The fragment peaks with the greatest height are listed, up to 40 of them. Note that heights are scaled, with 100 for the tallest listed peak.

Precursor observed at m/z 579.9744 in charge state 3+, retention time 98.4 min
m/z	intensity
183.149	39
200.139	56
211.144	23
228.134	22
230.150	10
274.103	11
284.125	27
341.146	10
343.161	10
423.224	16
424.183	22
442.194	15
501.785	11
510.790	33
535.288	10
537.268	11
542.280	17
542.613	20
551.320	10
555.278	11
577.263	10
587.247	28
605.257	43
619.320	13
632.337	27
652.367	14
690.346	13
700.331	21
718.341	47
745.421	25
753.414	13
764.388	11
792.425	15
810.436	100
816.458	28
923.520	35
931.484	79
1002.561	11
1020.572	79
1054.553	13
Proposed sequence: LPADGTYPLGTTKFEK (prob. 0.99)
PTMs: none | Chemical formula: C80H124N18O25 | Monoisotopic mass: 1736.8985 Da | Precursor mass error: +1.6 ppm | Backbone bonds with an ion: 10 of 15 | Protein match: Pyruvate flavodoxin/ferrodoxin oxidoreductase (nifJ, Q8KC02) | Taxon: Chlorobaculum tepidum | Observed mass: 1736.901 Da
Explained peaks: 183.149 a2 | 211.144 b2 | 230.150 internal TK | 274.103 internal DGT | 284.125 internal PAD | 341.146 internal PADG | 423.224 y3 | 442.194 internal PADGT | 501.785 y9-H2O^2 | 510.790 y9^2 | 537.268 b6-H2O | 542.280 y15^3 | 542.613 y15^3+i | 551.320 y4 | 555.278 b6 | 605.257 internal PADGTY | 652.367 y5 | 690.346 a7 | 700.331 b7-H2O | 718.341 b7 | 753.414 y6 | 764.388 y14^2 | 792.425 y7-H2O | 810.436 y7 | 923.520 y8 | 1002.561 y9-H2O | 1020.572 y9

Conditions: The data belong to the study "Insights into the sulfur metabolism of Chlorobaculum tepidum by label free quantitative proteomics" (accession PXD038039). Sample source (organism): Chlorobaculum tepidum TLS. The sample: material: whole cell lysate; time: 40 hours post incubation. The protein sample was treated with trypsin for digestion. The fragments were produced by HCD.